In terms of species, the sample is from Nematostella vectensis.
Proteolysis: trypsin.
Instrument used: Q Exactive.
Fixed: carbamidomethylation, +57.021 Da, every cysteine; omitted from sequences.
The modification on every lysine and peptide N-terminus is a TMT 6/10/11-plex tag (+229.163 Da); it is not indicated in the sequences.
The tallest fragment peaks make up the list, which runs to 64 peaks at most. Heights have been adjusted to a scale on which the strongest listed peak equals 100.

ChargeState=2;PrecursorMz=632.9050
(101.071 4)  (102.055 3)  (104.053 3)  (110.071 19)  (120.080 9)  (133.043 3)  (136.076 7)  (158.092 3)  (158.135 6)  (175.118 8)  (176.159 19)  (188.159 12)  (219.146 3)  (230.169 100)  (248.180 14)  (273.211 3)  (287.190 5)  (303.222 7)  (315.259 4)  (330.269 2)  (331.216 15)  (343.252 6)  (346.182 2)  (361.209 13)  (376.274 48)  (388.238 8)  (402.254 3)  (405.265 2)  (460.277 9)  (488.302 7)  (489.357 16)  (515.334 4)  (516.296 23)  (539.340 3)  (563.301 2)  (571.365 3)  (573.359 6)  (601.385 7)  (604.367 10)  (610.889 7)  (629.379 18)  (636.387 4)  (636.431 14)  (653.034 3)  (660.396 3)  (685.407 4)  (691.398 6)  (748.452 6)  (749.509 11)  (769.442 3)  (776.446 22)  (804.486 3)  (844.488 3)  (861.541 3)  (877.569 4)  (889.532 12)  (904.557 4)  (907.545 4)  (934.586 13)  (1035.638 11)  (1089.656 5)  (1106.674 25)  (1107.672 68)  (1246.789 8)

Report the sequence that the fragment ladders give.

The precursor is at m/z 632.9050, its charge is 2+, and its neutral mass is 1263.795 Da.

y ions read from the C-terminal end; the starting point is water plus a proton (19.018):
y1 376.274: +357.256 = K(+229.16)
y2 489.357: +113.083 = L/I
y3 636.431: +147.074 = F
y4 749.509: +113.078 = L/I
y5 877.569: +128.060 = Q
y6 934.586: +57.017 = G
Beyond the last y ion, up to the whole peptide (MH+): 330.22 = T with the terminal +229.16

b-ion series, N-terminus onward, starting at 1.007 (a proton):
b1 331.216: +330.209 = T with the terminal +229.16
b2 388.238: +57.022 = G
b3 516.296: +128.058 = Q
b4 629.379: +113.083 = L/I
b5 776.446: +147.067 = F
b6 889.532: +113.086 = L/I
End of the b ladder to MH+ - H2O: 357.26 = K(+229.16)

The match is TGQLFLK (calculated mass 1263.796 Da). The masses do not tell L from I, so that choice is not read from the ladders.

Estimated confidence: 99%
Annotation:
immonium Q	101.071
immonium F	120.080
whole tag	230.169
a(1)	303.222
b(1)	331.216
y(1)	376.274
b(2)	388.238
a(3)	488.302
y(2)	489.357
b(3)	516.296
a(4)	601.385
b(4)	629.379
y(3)	636.431
a(5)	748.452
y(4)	749.509
b(5)	776.446
a(6)	861.541
y(5)	877.569
b(6)	889.532
y(6)	934.586